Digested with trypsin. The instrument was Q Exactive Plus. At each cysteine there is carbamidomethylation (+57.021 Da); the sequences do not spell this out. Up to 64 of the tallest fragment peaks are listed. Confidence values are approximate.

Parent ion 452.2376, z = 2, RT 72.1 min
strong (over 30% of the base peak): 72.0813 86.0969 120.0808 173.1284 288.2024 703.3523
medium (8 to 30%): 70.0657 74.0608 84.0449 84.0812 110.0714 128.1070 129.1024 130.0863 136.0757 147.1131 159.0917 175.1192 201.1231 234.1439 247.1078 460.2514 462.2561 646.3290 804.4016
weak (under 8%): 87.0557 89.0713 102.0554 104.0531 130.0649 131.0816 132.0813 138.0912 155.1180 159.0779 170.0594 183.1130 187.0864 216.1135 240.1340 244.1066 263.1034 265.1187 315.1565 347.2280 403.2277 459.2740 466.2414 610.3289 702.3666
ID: VTGWGN(+0.98)LR 0.99
Molecular formula: C40H62N12O12
Explained intensity: 61%
Cleavages seen: 7 of 7
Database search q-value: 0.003
Neutral mass: 902.461 Da
Order taken from the database: none
Labelled peaks: 72.08 -> V immonium, 74.06 -> T immonium, 86.10 -> L/I immonium, 131.08 -> int TG-CO, 159.08 -> int TG, 159.09 -> W immonium, 173.13 -> a(2), 175.12 -> y(1), 183.11 -> b(2)-H2O, 201.12 -> b(2), 216.11 -> int GW-CO, 240.13 -> b(3)-H2O, 244.11 -> int GW, 288.20 -> y(2), 315.16 -> y(5)-NH3^2, 403.23 -> y(3), 460.25 -> y(4), 646.33 -> y(5), 703.35 -> y(6), 804.40 -> y(7)